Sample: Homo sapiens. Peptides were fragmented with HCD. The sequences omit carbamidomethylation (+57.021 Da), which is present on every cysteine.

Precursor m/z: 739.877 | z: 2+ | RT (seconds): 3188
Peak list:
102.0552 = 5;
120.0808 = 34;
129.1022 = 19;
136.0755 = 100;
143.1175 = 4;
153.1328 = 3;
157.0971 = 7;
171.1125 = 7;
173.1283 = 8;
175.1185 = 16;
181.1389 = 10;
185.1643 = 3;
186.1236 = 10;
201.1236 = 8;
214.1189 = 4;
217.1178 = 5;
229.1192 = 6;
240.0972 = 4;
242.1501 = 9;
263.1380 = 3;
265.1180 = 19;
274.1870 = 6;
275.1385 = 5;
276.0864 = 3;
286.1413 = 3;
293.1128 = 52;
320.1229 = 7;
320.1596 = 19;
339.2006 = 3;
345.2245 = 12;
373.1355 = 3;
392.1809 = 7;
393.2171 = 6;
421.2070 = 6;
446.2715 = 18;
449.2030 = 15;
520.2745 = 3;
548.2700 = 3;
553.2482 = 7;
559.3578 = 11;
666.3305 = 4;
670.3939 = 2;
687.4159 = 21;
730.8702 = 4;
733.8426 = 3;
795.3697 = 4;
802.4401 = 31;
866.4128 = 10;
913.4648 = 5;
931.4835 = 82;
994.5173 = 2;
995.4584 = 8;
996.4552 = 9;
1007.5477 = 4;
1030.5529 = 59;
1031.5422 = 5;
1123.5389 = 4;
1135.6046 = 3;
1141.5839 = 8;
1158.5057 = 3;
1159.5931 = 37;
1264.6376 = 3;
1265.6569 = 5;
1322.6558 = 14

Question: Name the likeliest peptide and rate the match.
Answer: GVYEVEDQITAVR (confident)

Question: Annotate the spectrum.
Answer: 102.0552 -> immonium E | 129.1022 -> a2 | 136.0755 -> immonium Y | 143.1175 -> internal-AV-CO | 157.0971 -> b2 | 171.1125 -> internal-AV | 175.1185 -> y1 | 201.1236 -> internal-EV-CO | 229.1192 -> internal-EV | 242.1501 -> internal-QI | 263.1380 -> internal-VY | 265.1180 -> internal-YE-CO | 274.1870 -> y2 | 293.1128 -> internal-YE | 320.1596 -> b3 | 345.2245 -> y3 | 373.1355 -> internal-EDQ | 392.1809 -> internal-VYE | 421.2070 -> a4 | 446.2715 -> y4 | 449.2030 -> b4 | 520.2745 -> a5 | 548.2700 -> b5 | 559.3578 -> y5 | 670.3939 -> y6-NH3 | 687.4159 -> y6 | 730.8702 -> p-H2O++ | 802.4401 -> y7 | 913.4648 -> y8-H2O | 931.4835 -> y8 | 1030.5529 -> y9 | 1141.5839 -> y10-H2O | 1159.5931 -> y10 | 1322.6558 -> y11